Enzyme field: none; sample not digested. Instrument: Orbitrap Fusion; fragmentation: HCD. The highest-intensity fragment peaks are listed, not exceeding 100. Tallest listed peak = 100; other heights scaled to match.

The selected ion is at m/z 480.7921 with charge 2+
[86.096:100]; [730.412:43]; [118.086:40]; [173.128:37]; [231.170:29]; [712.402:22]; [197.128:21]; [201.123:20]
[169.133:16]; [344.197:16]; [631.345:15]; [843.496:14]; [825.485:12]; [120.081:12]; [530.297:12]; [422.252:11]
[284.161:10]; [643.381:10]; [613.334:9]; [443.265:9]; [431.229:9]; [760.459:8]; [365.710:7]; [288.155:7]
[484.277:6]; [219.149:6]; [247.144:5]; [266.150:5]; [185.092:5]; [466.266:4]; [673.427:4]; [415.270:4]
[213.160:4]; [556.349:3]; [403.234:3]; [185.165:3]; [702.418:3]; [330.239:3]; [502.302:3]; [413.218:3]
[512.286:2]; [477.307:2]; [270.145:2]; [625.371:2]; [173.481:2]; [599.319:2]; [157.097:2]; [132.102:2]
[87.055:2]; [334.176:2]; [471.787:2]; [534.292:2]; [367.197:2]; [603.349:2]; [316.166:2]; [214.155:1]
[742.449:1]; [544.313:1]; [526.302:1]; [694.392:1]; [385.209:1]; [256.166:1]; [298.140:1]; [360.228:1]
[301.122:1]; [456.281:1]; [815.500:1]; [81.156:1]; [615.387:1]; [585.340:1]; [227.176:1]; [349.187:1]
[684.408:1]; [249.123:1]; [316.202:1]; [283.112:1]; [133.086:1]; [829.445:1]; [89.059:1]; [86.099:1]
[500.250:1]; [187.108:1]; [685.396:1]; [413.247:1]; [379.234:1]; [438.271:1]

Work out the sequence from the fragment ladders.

Precursor at m/z 480.7921 and 2+, hence neutral mass 959.570 Da.

y series, reading in from the C-terminus, initial value water plus a proton (19.018):
y1 118.086: +99.068 = V
y2 231.170: +113.084 = L/I
y3 330.239: +99.069 = V
y4 477.307: +147.068 = F
y6 673.427: +196.120 = a gap that may be P + V (this step gives no order)
y7 760.459: +87.032 = S
Gap between the last y ion and the whole peptide (MH+): 200.12 = a gap that may be L/I + S, or T + V (this step gives no order)

Reading from the N-terminal end, the b series starts at a proton (1.007):
b2 201.123: +200.116 = a gap that may be L/I + S, or T + V (this step gives no order)
b3 288.155: +87.032 = S
b4 385.209: +97.054 = P
b5 484.277: +99.068 = V
b6 631.345: +147.068 = F
b7 730.412: +99.067 = V
b8 843.496: +113.084 = L/I
Final b -> MH+ less water: 99.07 = V

What the steps support is <gap 200.116>SPVFVLV; they leave the rest open. Each L may be isoleucine.

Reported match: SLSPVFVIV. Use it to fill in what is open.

200.116 Da is SL, whose residues add up to 200.116.
The whole peptide comes to 959.569 Da, against 959.570 measured.

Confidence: very strong
Explained peaks:
y1 118.086
y2 231.170
y3 330.239
y4 477.307
y6 673.427
y7 760.459
b2 201.123
b3 288.155
b4 385.209
b5 484.277
b6 631.345
b7 730.412
b8 843.496
y2-H2O 213.160
y7-H2O 742.449
b3-H2O 270.145
b4-H2O 367.197
b5-H2O 466.266
b6-H2O 613.334
b7-H2O 712.402
b8-H2O 825.485
a2 173.128
a5 456.281
a6 603.349
a7 702.418
a8 815.500
precursor-H2O^2 471.787
int. SP-CO 157.097
int. PV-CO 169.133
int. SP 185.092
int. PV 197.128
int. VF-CO 219.149
int. VF 247.144
int. SPV-H2O 266.150
int. SPV 284.161
int. PVF 344.197
int. FVI 360.228
int. SPVF 431.229
int. PVFV 443.265
int. PVFVI 556.349
immonium L/I 86.096
immonium F 120.081